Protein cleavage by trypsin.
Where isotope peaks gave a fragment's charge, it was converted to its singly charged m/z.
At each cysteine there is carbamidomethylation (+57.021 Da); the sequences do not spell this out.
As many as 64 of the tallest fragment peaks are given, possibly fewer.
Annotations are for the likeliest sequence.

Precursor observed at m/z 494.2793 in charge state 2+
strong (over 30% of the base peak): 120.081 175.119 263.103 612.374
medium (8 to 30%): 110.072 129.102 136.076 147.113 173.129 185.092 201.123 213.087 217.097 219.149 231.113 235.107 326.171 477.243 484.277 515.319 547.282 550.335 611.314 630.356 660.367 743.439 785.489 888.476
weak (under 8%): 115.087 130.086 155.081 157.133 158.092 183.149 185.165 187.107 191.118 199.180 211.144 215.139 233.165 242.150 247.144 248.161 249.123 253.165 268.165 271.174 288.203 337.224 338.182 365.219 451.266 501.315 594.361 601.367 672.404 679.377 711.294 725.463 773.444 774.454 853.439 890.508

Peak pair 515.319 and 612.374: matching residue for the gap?
A difference of 97.055 is observed; it matches proline (P), residue mass 97.053.

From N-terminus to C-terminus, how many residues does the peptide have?
Length: 9 residues.

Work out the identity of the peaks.
147.113 [y1+] | 248.161 [y2+] | 515.319 [y5+] | 612.374 [y6+] | 725.463 [y7+] | 263.103 [b2+] | 129.102 [y1-H2O+] | 130.086 [y1-NH3+] | 201.123 [y4-NH3++] | 594.361 [y6-H2O+] | 235.107 [a2+] | 268.165 [int PGL] | 326.171 [int DLP] | 365.219 [int LPPG] | 120.081 [immonium F]

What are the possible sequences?
FDLPPGLTK (very strong, 99%)